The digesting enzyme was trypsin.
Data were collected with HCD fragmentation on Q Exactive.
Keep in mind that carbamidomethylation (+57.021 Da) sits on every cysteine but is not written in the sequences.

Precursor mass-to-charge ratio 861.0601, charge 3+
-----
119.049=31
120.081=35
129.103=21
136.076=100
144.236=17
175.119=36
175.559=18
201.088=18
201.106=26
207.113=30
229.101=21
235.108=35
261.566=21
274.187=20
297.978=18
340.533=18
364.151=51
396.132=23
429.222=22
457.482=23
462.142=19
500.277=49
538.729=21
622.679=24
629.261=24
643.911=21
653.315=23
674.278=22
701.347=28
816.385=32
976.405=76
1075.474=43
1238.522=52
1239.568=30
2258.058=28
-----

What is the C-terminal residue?
Arginine, written R.

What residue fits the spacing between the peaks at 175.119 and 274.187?
The spacing comes out at 99.068. That corresponds to valine (V), residue mass 99.068.

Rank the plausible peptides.
YAEYFISPMLQYVCDNSPEVR
How sure: 99%

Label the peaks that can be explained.
136.076 is imm(Y) | 976.405 is y8 | 364.151 is b3 | 500.277 is y4 | 1075.474 is y9 | 175.119 is y1 | 235.108 is b2 | 120.081 is imm(F) | 816.385 is y7 | 207.113 is a2 | 701.347 is y6 | 201.106 is int(PM-CO) | 674.278 is b5 | 229.101 is int(PM) | 274.187 is y2 | 201.088 is int(AE)